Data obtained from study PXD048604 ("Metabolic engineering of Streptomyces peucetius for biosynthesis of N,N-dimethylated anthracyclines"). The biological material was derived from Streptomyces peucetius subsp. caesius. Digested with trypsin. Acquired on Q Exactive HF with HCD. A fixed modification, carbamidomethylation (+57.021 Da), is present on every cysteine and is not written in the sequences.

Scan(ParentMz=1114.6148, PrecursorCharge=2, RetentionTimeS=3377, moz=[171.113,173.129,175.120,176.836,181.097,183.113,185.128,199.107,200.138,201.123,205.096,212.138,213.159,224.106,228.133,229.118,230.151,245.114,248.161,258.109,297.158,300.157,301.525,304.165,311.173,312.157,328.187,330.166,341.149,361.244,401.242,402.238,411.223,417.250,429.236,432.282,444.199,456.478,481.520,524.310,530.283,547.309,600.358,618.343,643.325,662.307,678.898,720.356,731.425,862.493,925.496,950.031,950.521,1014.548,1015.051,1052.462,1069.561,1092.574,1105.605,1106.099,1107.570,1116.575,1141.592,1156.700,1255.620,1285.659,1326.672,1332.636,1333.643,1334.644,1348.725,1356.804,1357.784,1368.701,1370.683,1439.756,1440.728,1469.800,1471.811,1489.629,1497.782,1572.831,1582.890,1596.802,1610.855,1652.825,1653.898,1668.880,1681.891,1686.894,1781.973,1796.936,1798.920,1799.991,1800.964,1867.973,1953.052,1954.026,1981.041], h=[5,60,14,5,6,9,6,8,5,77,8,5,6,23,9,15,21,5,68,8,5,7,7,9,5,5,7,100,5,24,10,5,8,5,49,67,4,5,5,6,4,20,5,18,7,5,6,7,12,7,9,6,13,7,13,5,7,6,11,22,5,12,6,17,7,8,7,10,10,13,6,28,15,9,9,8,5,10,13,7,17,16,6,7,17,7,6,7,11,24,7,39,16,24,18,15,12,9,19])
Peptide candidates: {"TVEVLNTDAEGRLVLADALTK": "confident"}
Modifications: none
Elemental formula: C96H166N26O34
Precursor error: +4.1 ppm
Bonds covered: 15 of 20
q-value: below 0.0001
Taxon: Streptomyces peucetius
Precursor neutral mass: 2227.215 Da
Residues whose order the peaks leave open: T1-V2, A9-E10, G11-R12, L13-V14, T20-K21
Fragment annotation: 173.13: a2 | 183.11: b2-18 | 185.13: internal LA | 200.14: internal LN-28 | 201.12: b2 | 213.16: internal VL | 228.13: internal LN | 229.12: internal VE | 230.15: y2-18 | 248.16: y2 | 258.11: internal AEG | 300.16: internal LAD | 312.16: b3-18 | 328.19: internal VEV | 330.17: b3 | 361.24: y3 | 401.24: a4 | 411.22: b4-18 | 429.24: b4 | 432.28: y4 | 524.31: b5-18 | 530.28: y5-17 | 547.31: y5 | 618.34: y6 | 643.33: b12^2 | 678.90: y13^2 | 731.43: y7 | 925.50: b18-18^2 | 950.03: y18^2 | 1014.55: y19^2 | 1015.05: y19^2 iso1 | 1105.61: precursor-18^2 | 1106.10: precursor-17^2 | 1156.70: y11 | 1285.66: b12 | 1356.80: y13 | 1469.80: a14 | 1471.81: y14 | 1497.78: b14 | 1572.83: y15 | 1610.86: b15 | 1668.88: y16-18 | 1681.89: b16 | 1686.89: y16 | 1781.97: y17-18 | 1796.94: b17 | 1799.99: y17 | 1867.97: b18 | 1953.05: a19 | 1981.04: b19